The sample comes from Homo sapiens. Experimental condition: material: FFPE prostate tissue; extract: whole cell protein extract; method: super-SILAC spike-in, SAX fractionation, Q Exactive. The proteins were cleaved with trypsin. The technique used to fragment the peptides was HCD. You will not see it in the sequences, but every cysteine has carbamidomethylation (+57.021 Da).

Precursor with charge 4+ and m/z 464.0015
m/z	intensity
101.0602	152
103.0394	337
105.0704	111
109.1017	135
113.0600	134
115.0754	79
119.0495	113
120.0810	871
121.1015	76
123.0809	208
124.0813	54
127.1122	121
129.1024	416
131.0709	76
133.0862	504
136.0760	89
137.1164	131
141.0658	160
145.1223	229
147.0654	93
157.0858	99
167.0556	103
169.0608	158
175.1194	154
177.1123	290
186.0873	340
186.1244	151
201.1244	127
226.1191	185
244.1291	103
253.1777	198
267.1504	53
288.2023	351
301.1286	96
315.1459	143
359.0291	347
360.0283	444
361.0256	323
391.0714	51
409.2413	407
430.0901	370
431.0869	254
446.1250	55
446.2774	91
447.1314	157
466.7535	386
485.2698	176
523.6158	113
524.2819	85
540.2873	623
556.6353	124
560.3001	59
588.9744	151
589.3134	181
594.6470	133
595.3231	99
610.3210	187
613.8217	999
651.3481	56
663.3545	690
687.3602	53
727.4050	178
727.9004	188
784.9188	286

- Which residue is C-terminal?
  That is arginine (R).

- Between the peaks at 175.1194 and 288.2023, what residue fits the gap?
  The distance between the peaks is 113.0829, which fits the residue mass of leucine or isoleucine (L/I), 113.0841.

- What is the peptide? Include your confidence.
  {"ANVDKVFFDLMREIR": "99%"}

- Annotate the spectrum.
    175.1194 y_1 +R
  288.2023 y_2 +I
  409.2413 y_6(2+)
  466.7535 y_7(2+) +D
  540.2873 y_8(2+) +F
  613.8217 y_9(2+) +F
  663.3545 y_10(2+) +V
  727.4050 y_11(2+) +K
  485.2698 y_11(3+)
  784.9188 y_12(2+) +D
  523.6158 y_12(3+)
  556.6353 y_13(3+) +V
  594.6470 y_14(3+) +N
  186.0873 b_2 +AN
  560.3001 b_14(3+)
  687.3602 y_5-NH3
  169.0608 b_2-NH3
  267.1504 b_3-H2O
  610.3210 b_6-NH3
  244.1291 int(DK)
  120.0810 imm(F)
  727.9004 y_11(2+) iso1

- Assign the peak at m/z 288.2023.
  Ion: y_2. m/z: 288.2023. Corresponds to the last 2 residues (IR), charge 1+.

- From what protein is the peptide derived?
  Ras-related protein Ral-A (RALA, P11233), residues 162 to 176; the same sequence is also encoded elsewhere (other genes: 1).

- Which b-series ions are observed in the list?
  b2 and b14.